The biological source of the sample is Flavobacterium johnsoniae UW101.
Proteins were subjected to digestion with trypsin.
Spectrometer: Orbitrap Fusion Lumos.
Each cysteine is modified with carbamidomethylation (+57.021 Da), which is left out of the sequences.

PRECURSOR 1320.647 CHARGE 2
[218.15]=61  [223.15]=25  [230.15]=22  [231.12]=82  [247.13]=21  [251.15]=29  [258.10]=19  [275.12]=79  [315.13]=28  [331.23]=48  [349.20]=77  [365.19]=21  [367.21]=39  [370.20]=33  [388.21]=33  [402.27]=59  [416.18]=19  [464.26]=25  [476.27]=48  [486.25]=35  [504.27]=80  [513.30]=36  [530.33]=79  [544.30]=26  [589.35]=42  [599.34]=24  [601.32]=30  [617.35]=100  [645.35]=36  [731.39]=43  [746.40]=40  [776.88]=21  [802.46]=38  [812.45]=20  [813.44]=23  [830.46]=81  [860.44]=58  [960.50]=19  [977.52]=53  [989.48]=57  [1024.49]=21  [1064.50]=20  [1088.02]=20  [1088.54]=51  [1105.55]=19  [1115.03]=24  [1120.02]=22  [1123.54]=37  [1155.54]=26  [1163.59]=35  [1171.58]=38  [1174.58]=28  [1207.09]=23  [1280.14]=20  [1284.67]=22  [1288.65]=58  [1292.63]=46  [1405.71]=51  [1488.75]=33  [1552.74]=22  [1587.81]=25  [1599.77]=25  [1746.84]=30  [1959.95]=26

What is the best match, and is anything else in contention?
1) TKHHINVFGEELM(+15.99)VENTDQAIAK [99%]

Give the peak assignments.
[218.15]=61 [y2]  [223.15]=25 [internal HI-CO]  [230.15]=22 [b2]  [231.12]=82 [?]  [247.13]=21 [internal HH-CO]  [251.15]=29 [internal HI]  [258.10]=19 [?]  [275.12]=79 [internal HH]  [315.13]=28 [internal DQA]  [331.23]=48 [y3]  [349.20]=77 [b3-H2O]  [365.19]=21 [internal HIN]  [367.21]=39 [b3]  [370.20]=33 [?]  [388.21]=33 [internal HHI]  [402.27]=59 [y4]  [416.18]=19 [internal TDQA]  [464.26]=25 [internal HINV]  [476.27]=48 [a4]  [486.25]=35 [b4-H2O]  [504.27]=80 [b4]  [513.30]=36 [y5-NH3]  [530.33]=79 [y5]  [544.30]=26 [?]  [589.35]=42 [a5]  [599.34]=24 [b5-H2O]  [601.32]=30 [?]  [617.35]=100 [b5]  [645.35]=36 [y6]  [731.39]=43 [b6]  [746.40]=40 [y7]  [776.88]=21 [b13++]  [802.46]=38 [a7]  [812.45]=20 [b7-H2O]  [813.44]=23 [b7-NH3]  [830.46]=81 [b7]  [860.44]=58 [y8]  [960.50]=19 [b8-NH3]  [977.52]=53 [b8]  [989.48]=57 [y9]  [1024.49]=21 [?]  [1064.50]=20 [?]  [1088.02]=20 [?]  [1088.54]=51 [?]  [1105.55]=19 [?]  [1115.03]=24 [?]  [1120.02]=22 [b19++]  [1123.54]=37 [?]  [1155.54]=26 [b20++]  [1163.59]=35 [b10]  [1171.58]=38 [y11-CH4SO]  [1174.58]=28 [?]  [1207.09]=23 [?]  [1280.14]=20 [?]  [1284.67]=22 [y12-CH4SO]  [1288.65]=58 [p-CH4SO++]  [1292.63]=46 [b11]  [1405.71]=51 [b12]  [1488.75]=33 [b13-CH4SO]  [1552.74]=22 [b13]  [1587.81]=25 [b14-CH4SO]  [1599.77]=25 [y15-CH4SO]  [1746.84]=30 [y16-CH4SO]  [1959.95]=26 [y18-CH4SO]

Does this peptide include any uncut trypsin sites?
Yes, 1: after K2.

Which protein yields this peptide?
GH3 auxin-responsive promoter (Fjoh_1713, A5FJ81), residues 367 to 389.